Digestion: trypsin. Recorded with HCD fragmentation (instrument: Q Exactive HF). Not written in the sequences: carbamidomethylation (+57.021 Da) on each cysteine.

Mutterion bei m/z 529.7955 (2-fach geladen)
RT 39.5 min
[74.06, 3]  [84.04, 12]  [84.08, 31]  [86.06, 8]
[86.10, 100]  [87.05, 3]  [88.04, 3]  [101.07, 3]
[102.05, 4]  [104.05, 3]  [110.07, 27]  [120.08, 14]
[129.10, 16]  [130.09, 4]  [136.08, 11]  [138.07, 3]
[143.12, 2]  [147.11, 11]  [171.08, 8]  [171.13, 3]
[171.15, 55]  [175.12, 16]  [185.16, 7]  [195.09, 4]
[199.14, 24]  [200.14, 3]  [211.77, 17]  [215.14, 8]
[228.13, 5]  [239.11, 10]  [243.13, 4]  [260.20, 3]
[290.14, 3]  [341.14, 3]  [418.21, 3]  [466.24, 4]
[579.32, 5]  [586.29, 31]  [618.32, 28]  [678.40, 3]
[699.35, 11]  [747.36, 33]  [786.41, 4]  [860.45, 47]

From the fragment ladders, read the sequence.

For the precursor at m/z 529.7955 in charge state 2+, the neutral mass is 1057.576 Da.

y fragments, read from the C-terminus, starting with one water and one proton (19.018):
y1 175.12: +156.10 = R
y2 290.14: +115.02 = D
y3 418.21: +128.07 = Q
y5 618.32: +200.11 = a gap consistent with L/I + S, or T + V
y6 747.36: +129.04 = E
y7 860.45: +113.09 = L/I
The whole peptide (MH+) lies 198.13 above the last y ion, matching possibly V + V

From these steps alone: [198.13 Da]LE[200.11 Da]QDR. Leu and Ile weigh the same, so both are written L.

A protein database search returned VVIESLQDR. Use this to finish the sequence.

198.13 = VV (calculated 198.137)
200.11 = SL (calculated 200.116)
Whole peptide: calculated 1057.577 Da, measured 1057.576.

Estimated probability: 0.99
Peak labels:
mz,ion
84.04,imm(E-H2O)
86.10,imm(L/I)
88.04,imm(D)
101.07,imm(Q)
102.05,imm(E)
171.15,a2
175.12,y1
199.14,b2
215.14,internal IE-CO
243.13,internal IE
290.14,y2
418.21,y3
618.32,y5
747.36,y6
860.45,y7